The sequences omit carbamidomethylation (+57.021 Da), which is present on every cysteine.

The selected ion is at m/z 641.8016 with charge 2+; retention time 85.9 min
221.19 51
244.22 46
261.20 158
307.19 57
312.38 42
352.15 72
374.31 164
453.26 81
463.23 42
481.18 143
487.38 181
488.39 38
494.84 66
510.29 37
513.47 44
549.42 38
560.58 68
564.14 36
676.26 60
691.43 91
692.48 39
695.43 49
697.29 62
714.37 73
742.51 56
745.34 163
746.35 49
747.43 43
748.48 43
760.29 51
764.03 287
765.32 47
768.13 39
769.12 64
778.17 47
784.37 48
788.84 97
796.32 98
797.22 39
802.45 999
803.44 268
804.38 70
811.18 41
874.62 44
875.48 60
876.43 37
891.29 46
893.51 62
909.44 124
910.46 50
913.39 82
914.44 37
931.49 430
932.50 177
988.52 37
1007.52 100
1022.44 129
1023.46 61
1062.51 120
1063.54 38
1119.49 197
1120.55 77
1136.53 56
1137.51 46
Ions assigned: 802.45 (y7) | 931.49 (y8) | 803.44 (y7 isotope) | 1119.49 (y10 or b10-NH3) | 487.38 (y4) | 932.50 (y8 isotope) | 374.31 (y3) | 745.34 (y6) | 261.20 (y2) | 481.18 (b4) | 1022.44 (b9) | 909.44 (b8) | 1062.51 (y9) | 796.32 (b7) | 913.39 (y8-H2O) | 453.26 (a4) | 352.15 (b3) | 1023.46 (b9 isotope) | 1136.53 (b10) | 221.19 (b2) | 910.46 (b8 isotope) | 746.35 (y6 isotope) | 784.37 (y7-H2O) | 1137.51 (b10 isotope) | 891.29 (b8-H2O) | 244.22 (y2-NH3) | 463.23 (b4-H2O) | 797.22 (b7 isotope) | 1063.54 (y9 isotope) | 488.39 (y4 isotope)
ID: YGMEGEEILNK
Estimated confidence: confident
Alternatives: none
Modifications: none
Theoretical neutral mass: 1281.5911 Da
Error: -1.9 ppm
Intensity explained: 67%
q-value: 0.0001
Organism: Bdellovibrio bacteriovorus
Stretches of unproven order: Y1-G2

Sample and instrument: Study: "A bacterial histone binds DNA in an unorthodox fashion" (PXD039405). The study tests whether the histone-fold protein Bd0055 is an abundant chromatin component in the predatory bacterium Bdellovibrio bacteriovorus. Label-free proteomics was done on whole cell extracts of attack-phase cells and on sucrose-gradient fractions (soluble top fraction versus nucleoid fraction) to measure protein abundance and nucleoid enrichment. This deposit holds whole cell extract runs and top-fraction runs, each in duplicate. The sample: organism: Bdellovibrio bacteriovorus; material: cells; extract: sucrose gradient top fraction (soluble cytosolic proteins); method: LTQ Orbitrap Velos, CID, 120 min stepped gradient. Proteins were proteolysed with trypsin. Fragmentation type: CID. MS2 resolution: low (0.5 m/z tolerance).